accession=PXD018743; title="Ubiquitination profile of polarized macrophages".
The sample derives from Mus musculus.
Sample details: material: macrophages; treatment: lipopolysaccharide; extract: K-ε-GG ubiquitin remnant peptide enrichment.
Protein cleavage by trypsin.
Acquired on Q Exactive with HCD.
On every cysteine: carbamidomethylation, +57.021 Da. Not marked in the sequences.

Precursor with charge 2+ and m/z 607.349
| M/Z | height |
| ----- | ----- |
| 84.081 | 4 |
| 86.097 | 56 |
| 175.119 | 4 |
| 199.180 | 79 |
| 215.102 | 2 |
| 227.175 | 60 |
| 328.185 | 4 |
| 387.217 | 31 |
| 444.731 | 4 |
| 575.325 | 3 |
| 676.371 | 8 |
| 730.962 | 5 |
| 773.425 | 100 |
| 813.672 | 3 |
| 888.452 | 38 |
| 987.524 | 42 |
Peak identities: 175.119 = y1 | 575.325 = y4 | 676.371 = y5 | 773.425 = y6 | 387.217 = y6^2 | 888.452 = y7 | 444.731 = y7^2 | 987.524 = y8 | 227.175 = b2 | 199.180 = a2 | 215.102 = int(VD) | 328.185 = int(IVD) | 86.097 = Imm-L/I
Peptide: IIVDPTTGK[+114.0429]R
Estimated confidence: 99%
Close rivals: none in contention
Mods: a diglycine remnant of ubiquitin on K9 | Elemental formula: C52H92N16O17 | Calculated mass: 1212.6826 Da | Explained intensity: 97% | Bonds covered: 6 of 9 | Protein's organism: Mus musculus | Measured neutral mass: 1212.683 Da